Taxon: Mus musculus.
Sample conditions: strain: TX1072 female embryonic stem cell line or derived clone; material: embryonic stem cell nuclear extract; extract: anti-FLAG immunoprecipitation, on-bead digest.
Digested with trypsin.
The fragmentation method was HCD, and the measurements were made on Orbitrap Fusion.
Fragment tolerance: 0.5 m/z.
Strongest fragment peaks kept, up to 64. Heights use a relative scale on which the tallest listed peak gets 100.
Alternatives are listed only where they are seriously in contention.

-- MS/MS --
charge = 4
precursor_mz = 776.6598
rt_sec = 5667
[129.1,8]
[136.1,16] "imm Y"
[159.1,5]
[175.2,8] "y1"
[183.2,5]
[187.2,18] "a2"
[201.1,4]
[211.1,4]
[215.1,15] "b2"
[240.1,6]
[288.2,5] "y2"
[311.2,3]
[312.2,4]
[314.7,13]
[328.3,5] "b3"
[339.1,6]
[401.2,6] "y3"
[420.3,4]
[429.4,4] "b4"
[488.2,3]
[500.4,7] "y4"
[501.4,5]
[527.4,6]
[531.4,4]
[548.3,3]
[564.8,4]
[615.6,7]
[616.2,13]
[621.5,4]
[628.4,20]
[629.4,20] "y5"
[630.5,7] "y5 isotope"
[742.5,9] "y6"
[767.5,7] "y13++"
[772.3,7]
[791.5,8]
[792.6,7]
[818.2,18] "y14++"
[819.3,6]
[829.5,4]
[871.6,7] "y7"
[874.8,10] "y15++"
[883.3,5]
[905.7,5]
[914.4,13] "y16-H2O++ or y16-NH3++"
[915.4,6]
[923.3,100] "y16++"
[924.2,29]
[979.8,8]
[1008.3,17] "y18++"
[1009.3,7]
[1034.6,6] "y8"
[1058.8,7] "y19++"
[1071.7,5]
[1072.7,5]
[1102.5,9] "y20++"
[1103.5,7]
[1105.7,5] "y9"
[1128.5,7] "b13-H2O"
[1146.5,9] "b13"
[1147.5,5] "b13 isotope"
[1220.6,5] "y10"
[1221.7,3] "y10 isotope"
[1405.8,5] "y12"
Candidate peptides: {"TLLTGDGGGESTGLPLTQGKDAYELEVLLR": "99%"}
Precursor error: +0.5 ppm | Bond coverage: 22 of 29 | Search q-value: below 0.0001 | Observed mass: 3102.610 Da | Residues whose order the peaks leave open: T1-L2, G5-E10, G19-K20